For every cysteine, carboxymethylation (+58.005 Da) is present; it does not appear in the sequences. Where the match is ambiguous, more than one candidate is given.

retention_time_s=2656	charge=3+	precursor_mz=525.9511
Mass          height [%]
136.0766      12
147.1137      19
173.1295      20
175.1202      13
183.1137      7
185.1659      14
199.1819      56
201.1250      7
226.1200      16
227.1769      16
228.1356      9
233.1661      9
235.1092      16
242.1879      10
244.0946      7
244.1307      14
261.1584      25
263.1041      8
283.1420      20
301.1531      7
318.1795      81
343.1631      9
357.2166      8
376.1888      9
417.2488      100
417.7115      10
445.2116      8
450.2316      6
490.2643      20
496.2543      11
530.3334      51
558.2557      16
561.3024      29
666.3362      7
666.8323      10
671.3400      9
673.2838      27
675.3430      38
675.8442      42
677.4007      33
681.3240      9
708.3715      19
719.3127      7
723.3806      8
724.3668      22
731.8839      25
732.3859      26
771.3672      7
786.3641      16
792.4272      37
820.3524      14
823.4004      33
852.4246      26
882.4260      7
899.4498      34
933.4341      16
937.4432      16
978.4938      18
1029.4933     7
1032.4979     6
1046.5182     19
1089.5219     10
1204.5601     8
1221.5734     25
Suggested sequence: ILKDQGEDFLVGNK
Estimated probability: 99%
Chemical formula: C70H114N18O23 | Theoretical neutral mass: 1574.8304 Da | Mass error: +0.7 ppm | Cleavages seen: 11 of 13 | Residues the ladder does not order: D4-Q5, G6-E7
Peak assignments: y1 (147.1137), a2 (199.1819), b2 (227.1769), int DF-CO (235.1092), int LK (242.1879), int DQ (244.0946), y2-NH3 (244.1307), y2 (261.1584), int DF (263.1041), y3-NH3 (301.1531), y3 (318.1795), int LKD (357.2166), int DFL (376.1888), y4 (417.2488), b8^2 (450.2316), y5 (530.3334), y12-H2O^2 (666.3362), y12-NH3^2 (666.8323), y12^2 (675.3430), y12^2 isotope (675.8442), y6 (677.4007), y13-NH3^2 (723.3806), y13^2 (731.8839), y13^2 isotope (732.3859), y7 (792.4272), b8-NH3 (882.4260), b8 (899.4498), y9 (978.4938), b9-NH3 (1029.4933), b9 (1046.5182), y10-NH3 (1089.5219), y11-NH3 (1204.5601), y11 (1221.5734)

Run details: Organism of origin: Sus scrofa. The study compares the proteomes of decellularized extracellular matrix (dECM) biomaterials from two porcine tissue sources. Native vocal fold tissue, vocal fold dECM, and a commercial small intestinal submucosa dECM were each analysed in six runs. Sample details: material: vocal fold; treatment: decellularized. Protein cleavage by trypsin. Source instrument: Orbitrap Fusion.